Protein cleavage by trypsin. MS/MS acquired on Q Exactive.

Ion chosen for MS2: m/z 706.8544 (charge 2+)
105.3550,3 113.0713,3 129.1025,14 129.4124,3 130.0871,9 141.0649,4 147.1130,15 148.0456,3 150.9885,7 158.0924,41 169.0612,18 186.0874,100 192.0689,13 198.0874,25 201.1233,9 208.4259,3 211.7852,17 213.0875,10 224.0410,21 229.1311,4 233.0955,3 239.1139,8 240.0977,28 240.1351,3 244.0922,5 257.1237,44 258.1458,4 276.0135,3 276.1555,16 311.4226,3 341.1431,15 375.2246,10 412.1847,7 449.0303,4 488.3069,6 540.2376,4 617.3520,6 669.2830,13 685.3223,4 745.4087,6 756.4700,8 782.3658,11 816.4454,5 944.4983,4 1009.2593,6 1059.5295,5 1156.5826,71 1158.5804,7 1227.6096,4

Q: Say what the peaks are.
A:
129.1025: y1-H2O+
130.0871: y1-NH3+
147.1130: y1+
158.0924: a2+
169.0612: b2-NH3+
186.0874: b2+
213.0875: internal PD
229.1311: a3+
239.1139: b3-H2O+
240.0977: b3-NH3+
240.1351: internal AAP
244.0922: internal DQ
257.1237: b3+
258.1458: y2-H2O+
276.1555: y2+
341.1431: internal PDQ
375.2246: y3+
412.1847: internal APDQ
488.3069: y4+
540.2376: internal PDQAQ
617.3520: y5+
669.2830: internal PDQAQE
745.4087: y6+
816.4454: y7+
944.4983: y8+
1059.5295: y9+
1156.5826: y10+
1227.6096: y11+

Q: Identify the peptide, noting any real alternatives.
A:
- NAAPDQAQEIVEK	confident

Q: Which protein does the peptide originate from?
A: FMN-dependent NADH:quinone oxidoreductase 1 (azoR1, O35022), residues 184 to 196.